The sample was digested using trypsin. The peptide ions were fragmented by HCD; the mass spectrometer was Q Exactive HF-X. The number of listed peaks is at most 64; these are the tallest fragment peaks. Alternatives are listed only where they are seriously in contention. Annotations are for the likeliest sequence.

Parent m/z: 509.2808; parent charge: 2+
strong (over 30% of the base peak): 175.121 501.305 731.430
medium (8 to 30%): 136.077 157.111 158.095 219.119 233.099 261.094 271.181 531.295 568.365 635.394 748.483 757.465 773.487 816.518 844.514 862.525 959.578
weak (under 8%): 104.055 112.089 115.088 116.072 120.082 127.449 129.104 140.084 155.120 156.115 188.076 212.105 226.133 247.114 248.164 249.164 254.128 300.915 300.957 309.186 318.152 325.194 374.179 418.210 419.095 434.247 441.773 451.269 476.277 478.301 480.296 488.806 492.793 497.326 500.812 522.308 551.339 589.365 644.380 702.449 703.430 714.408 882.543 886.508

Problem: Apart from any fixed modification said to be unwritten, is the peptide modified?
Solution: No, none.

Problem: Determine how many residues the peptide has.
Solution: A total of 8 residues.

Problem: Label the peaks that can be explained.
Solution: 175.121 -> y1, 418.210 -> y3, 531.295 -> y4, 644.380 -> y5, 757.465 -> y6, 886.508 -> y7, 261.094 -> b2, 374.179 -> b3, 157.111 -> y1-H2O, 158.095 -> y1-NH3, 233.099 -> a2, 104.055 -> imm(M), 112.089 -> imm(R-NH3)

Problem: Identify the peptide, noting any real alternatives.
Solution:
  MELILNER: high
Probably co-isolated: RNLLAYLR, 2+, precursor 509.82. Ions: 451.269 -> y3, 497.326 -> b4, 522.308 -> y4, 568.365 -> b5, 635.394 -> y5, 731.430 -> b6, 748.483 -> y6, 844.514 -> b7, 862.525 -> y7